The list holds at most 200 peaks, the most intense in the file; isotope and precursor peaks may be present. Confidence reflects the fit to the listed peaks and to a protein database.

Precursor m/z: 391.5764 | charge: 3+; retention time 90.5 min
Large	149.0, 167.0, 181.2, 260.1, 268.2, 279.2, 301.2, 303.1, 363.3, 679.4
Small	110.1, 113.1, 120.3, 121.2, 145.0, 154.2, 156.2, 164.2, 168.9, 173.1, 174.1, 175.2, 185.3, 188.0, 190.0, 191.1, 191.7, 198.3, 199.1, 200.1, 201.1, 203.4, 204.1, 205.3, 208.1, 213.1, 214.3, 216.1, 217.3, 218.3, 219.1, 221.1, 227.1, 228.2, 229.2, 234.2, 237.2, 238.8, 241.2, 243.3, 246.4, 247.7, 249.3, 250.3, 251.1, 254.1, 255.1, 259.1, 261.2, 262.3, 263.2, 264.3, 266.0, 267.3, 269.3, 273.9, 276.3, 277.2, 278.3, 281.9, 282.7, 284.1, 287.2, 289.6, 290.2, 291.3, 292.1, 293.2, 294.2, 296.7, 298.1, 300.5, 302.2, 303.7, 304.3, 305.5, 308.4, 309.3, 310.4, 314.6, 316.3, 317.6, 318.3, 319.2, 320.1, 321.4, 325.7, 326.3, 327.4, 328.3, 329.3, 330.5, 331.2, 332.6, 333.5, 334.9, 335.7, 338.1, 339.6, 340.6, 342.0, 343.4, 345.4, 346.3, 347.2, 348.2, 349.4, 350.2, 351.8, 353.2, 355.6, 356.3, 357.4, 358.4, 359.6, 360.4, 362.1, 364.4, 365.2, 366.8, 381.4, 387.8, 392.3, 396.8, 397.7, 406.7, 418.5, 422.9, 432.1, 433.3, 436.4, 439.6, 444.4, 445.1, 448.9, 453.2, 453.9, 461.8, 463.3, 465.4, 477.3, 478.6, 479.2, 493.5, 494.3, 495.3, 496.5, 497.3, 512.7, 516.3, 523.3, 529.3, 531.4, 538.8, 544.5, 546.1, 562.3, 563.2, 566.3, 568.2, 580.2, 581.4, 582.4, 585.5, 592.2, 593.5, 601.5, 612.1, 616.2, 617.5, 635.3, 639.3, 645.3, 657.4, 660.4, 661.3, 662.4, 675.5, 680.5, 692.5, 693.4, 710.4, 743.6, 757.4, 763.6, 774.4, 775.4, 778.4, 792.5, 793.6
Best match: LHLVESLLSR[Label:13C(6)]
ID confidence: very strong, 99%
Mods: a heavy SILAC label on R10; Formula: C46[13C]6H91N15O15; Theoretical neutral mass: 1171.7020 Da; Bond coverage: 6 of 9; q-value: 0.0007; Source protein: Proteasome adapter and scaffold protein ECM29 (ECPAS, Q5VYK3); Species: Homo sapiens; Neutral mass: 1171.707 Da
Ion assignments:
181.2  y1
234.2  b2-NH3
268.2  y2
346.3  b3-H2O
363.3  y3-H2O
463.3  b4
494.3  y4
495.3  y4 isotope
581.4  y5
582.4  y5 isotope
592.2  b5
661.3  b6-H2O
662.4  b6-H2O isotope
679.4  b6
680.5  b6 isotope
792.5  b7
793.6  b7 isotope

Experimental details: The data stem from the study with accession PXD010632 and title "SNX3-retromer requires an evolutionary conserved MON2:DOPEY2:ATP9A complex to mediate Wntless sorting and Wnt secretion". Taxonomy: Homo sapiens. Recorded for this sample: strain: RPE-1; material: cell lysate; extract: GFP nanotrap immunoprecipitation; silac channels: GFP (light), GFP-SNX3 (medium), GFP-SNX12 (heavy). Enzymatic digestion was performed using trypsin. The fragmentation method was CID, and the measurements were made on LTQ Orbitrap Velos. Fragment m/z values are accurate only to about 0.5.